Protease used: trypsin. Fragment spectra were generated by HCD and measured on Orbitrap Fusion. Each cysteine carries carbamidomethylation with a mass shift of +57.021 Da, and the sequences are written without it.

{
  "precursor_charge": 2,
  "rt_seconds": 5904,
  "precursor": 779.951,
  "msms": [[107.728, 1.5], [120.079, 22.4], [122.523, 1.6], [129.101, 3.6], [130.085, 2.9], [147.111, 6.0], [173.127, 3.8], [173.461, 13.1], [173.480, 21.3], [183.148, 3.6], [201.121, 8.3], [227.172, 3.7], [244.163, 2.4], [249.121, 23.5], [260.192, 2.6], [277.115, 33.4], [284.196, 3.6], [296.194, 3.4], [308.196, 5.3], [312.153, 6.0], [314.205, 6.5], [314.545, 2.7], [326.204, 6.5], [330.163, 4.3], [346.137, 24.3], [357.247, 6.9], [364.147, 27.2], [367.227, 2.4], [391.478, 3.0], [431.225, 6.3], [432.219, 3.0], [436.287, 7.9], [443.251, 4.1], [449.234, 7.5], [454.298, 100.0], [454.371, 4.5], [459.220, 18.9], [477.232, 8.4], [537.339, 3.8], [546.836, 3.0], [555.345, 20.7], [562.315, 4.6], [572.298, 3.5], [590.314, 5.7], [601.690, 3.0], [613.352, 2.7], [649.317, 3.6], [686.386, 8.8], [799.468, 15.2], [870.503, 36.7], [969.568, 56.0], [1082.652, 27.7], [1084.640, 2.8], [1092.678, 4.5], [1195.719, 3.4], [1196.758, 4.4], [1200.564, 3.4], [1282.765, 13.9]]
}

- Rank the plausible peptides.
  1. FESLIVALMTPPIK: 99%

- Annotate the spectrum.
  120.079 [imm F]; 129.101 [y(1)-H2O+]; 130.085 [y(1)-NH3+]; 147.111 [y(1)+]; 173.127 [int SL-CO]; 201.121 [int SL]; 227.172 [int LI]; 249.121 [a(2)+]; 260.192 [y(2)+]; 277.115 [b(2)+]; 284.196 [int IVA]; 296.194 [int SLI-H2O]; 308.196 [int PPI]; 312.153 [int ESL-H2O]; 314.205 [int SLI]; 330.163 [int ESL]; 346.137 [b(3)-H2O+]; 357.247 [y(3)+]; 364.147 [b(3)+]; 436.287 [y(4)-H2O+]; 449.234 [a(4)+]; 454.298 [y(4)+]; 459.220 [b(4)-H2O+]; 477.232 [b(4)+]; 537.339 [y(5)-H2O+]; 555.345 [y(5)+]; 562.315 [a(5)+]; 572.298 [b(5)-H2O+]; 590.314 [b(5)+]; 686.386 [y(6)+]; 799.468 [y(7)+]; 870.503 [y(8)+]; 969.568 [y(9)+]; 1082.652 [y(10)+]; 1282.765 [y(12)+]